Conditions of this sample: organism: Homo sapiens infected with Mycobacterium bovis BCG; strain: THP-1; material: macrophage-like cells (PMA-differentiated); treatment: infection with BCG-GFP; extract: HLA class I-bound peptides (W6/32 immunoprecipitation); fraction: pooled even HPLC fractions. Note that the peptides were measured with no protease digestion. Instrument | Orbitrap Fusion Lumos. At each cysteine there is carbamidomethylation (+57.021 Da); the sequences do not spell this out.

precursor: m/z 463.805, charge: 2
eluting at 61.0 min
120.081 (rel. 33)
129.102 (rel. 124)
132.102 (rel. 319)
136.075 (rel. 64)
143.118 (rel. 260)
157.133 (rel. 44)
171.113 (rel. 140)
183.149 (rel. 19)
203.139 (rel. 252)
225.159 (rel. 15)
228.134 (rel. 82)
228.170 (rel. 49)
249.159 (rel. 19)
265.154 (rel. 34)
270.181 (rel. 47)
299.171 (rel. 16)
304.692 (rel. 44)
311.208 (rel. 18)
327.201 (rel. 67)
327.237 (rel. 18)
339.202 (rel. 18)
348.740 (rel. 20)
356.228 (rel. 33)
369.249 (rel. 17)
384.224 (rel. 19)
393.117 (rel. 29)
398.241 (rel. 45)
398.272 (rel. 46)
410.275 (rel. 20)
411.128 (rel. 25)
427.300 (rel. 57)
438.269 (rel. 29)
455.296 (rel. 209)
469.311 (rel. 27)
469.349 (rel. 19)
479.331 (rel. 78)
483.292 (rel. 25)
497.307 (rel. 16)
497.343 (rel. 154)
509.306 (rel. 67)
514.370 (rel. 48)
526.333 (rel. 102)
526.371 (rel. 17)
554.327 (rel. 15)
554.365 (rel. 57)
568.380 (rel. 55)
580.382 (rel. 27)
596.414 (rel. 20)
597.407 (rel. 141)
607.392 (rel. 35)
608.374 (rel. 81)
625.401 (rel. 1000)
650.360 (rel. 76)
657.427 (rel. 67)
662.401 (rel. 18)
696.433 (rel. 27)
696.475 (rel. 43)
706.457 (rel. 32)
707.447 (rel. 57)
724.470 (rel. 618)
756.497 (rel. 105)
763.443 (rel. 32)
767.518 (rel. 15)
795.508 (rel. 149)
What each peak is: 132.102 [y_1], 143.118 [a_2], 171.113 [b_2], 203.139 [y_2], 228.134 [internal-VQ], 228.170 [internal-VK], 270.181 [b_3], 299.171 [internal-QVA], 304.692 [b_6-NH3^2], 327.201 [internal-VQV], 327.237 [internal-VKV], 356.228 [internal-KVQ], 398.241 [internal-VQVA], 398.272 [b_4], 455.296 [precursor-NH3^2], 469.349 [a_5], 479.331 [b_5-H2O], 497.343 [b_5], 597.407 [a_6], 607.392 [b_6-H2O], 608.374 [b_6-NH3], 625.401 [b_6], 657.427 [y_6], 696.475 [a_7], 706.457 [b_7-H2O], 707.447 [b_7-NH3], 724.470 [b_7], 756.497 [y_7], 795.508 [b_8]
Candidate: GLVKVQVAL
P(correct): 99%
Mods: none
Formula: C43H79N11O11
Monoisotopic mass: 925.5961 Da
Matched intensity: 77%
Bonds covered: 7 of 8
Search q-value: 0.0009
Neutral mass: 925.595 Da